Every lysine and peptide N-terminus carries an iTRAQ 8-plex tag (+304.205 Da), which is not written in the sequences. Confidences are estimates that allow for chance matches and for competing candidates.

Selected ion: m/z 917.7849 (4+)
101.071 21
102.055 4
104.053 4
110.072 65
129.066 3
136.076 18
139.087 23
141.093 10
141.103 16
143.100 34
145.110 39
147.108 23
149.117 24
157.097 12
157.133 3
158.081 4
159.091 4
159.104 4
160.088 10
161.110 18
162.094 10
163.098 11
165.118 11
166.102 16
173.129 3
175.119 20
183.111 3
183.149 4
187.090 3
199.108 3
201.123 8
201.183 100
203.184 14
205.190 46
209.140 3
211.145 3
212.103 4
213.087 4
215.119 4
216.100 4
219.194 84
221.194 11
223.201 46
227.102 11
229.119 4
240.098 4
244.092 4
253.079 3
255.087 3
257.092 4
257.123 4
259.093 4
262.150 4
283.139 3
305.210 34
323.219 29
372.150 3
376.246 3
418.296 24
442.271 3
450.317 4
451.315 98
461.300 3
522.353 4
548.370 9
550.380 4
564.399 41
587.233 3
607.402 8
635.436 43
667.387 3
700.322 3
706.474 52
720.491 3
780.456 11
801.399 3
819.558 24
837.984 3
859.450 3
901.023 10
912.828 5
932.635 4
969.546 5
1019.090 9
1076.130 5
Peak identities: y1 +K = 451.32 | y2 +I = 564.40 | y3 +A = 635.44 | y4 +A = 706.47 | y5 +L = 819.56 | y6 +L = 932.64 | b1 +I = 418.30 | b8++ = 780.46 | b10++ +LQ = 901.02 | b11++ +H = 969.55 | b12++ +V = 1019.09 | b18+++ = 912.83 | internal-QQD = 372.15 | imm. Q = 101.07 | imm. E = 102.06 | imm. H = 110.07 | cleaved tag = 305.21
Peptide: ITKFENAFLQHVLSQQQDLLAAIK, very likely, 90%
Modifications: only the fixed ones
Formula: C147[13C]21H275N42[15N]3O45
Calculated monoisotopic mass: 3667.1229 Da
Matched intensity: 36%
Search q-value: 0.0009
Stretches of unproven order: T2-F8, L9-Q10, L13-D18

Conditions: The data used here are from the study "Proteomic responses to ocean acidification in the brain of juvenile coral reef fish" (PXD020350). Species of origin: Acanthochromis polyacanthus. Digested with trypsin. The instrument in this experiment was Q Exactive HF.